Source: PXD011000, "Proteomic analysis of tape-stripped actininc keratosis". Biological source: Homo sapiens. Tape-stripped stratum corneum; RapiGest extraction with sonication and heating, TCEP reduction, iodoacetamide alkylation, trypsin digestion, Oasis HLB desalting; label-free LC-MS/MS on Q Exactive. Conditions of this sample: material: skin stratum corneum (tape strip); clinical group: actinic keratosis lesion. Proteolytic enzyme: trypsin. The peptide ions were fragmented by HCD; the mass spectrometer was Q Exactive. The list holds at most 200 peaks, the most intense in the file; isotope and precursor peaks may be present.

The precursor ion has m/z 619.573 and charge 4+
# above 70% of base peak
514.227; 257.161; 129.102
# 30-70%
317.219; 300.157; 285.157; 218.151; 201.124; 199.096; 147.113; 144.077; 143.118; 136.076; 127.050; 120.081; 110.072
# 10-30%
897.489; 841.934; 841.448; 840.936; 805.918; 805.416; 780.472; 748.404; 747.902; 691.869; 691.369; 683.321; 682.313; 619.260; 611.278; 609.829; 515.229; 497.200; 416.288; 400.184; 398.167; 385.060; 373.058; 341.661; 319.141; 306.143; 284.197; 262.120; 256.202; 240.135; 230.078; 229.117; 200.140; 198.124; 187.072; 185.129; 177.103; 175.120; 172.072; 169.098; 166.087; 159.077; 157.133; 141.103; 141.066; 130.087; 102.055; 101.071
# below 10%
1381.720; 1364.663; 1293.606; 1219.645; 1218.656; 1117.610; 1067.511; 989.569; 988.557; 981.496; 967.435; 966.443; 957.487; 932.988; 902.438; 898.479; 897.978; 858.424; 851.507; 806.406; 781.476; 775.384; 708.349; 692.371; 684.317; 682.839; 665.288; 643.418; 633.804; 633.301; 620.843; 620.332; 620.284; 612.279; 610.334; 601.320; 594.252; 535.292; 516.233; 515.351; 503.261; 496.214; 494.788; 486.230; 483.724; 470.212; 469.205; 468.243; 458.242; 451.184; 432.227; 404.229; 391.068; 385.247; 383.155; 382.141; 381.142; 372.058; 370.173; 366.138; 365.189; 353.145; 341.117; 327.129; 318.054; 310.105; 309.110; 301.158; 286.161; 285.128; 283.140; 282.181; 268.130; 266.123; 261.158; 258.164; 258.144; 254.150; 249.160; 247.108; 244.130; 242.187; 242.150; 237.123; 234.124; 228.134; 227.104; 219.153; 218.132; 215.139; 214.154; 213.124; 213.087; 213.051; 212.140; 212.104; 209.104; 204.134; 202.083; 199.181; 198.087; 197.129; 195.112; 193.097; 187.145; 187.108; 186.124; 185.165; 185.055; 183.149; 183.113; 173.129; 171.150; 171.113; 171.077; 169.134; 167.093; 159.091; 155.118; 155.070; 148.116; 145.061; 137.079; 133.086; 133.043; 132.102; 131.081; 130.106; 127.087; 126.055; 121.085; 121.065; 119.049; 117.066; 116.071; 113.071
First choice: [Carbamidomethyl]-NIDNPALADIYTEHAHQVVVAK - 80%; or another sequence or form - 20%
Precursor neutral mass: 2474.263 Da
Fragment annotation: y1 at 147.113, y2 at 218.151, y3 at 317.219, y4 at 416.288, y5 at 515.351, y6 at 643.418, y7 at 780.472, y8 at 851.507, y9 at 988.557, y9^2 at 494.788, y10 at 1117.610, y11 at 1218.656, y11^2 at 609.829, y12 at 1381.720, y12^2 at 691.369, y13^2 at 747.902, y14^2 at 805.416, y15^2 at 840.936, y16^2 at 897.489, y17^2 at 932.988, b1 at 172.072, b2 at 285.157, b3 at 400.184, b4 at 514.227, b5 at 611.278, b6 at 682.313, y1-H2O at 129.102, y1-NH3 at 130.087, y2-H2O at 200.140, y2-NH3 at 201.124, y11-NH3^2 at 601.320, y12-NH3^2 at 682.839, b2-NH3 at 268.130, b3-NH3 at 383.155, b4-H2O at 496.214, b4-NH3 at 497.200, b5-NH3 at 594.252, b6-NH3 at 665.288, a1 at 144.077, a2 at 257.161, a4 at 486.230, int PA-CO at 141.103, int VA-CO at 143.118, int AL-CO at 157.133, int AD-CO at 159.077, int PA at 169.098, int VA at 171.113, int AL at 185.129, int AD at 187.072, int DN-CO at 202.083, int HA at 209.104, int NP at 212.104, int QV at 228.134, int ID at 229.117, int DN at 230.078, int HQ at 266.123, int PAL at 282.181, int NPA at 283.140, int LAD at 300.157, int DNP at 327.129, int DNPA at 398.167, int PALAD at 468.243, imm Q at 101.071, imm E at 102.055, imm H at 110.072, imm Y at 136.076, y1-H2O 13C at 130.106, imm Y 13C at 137.079, y1 13C at 148.116, y2 13C at 219.153, a2 13C at 258.164, b2 13C at 286.161, int LAD 13C at 301.158, b4 13C at 515.229, b4 13C2 at 516.233, y11^2 13C at 610.334, b5 13C at 612.279, b6 13C at 683.321, y12^2 13C at 691.869, y12^2 13C2 at 692.371, y13^2 13C at 748.404, y7 13C at 781.476, y14^2 13C at 805.918, y9 13C at 989.569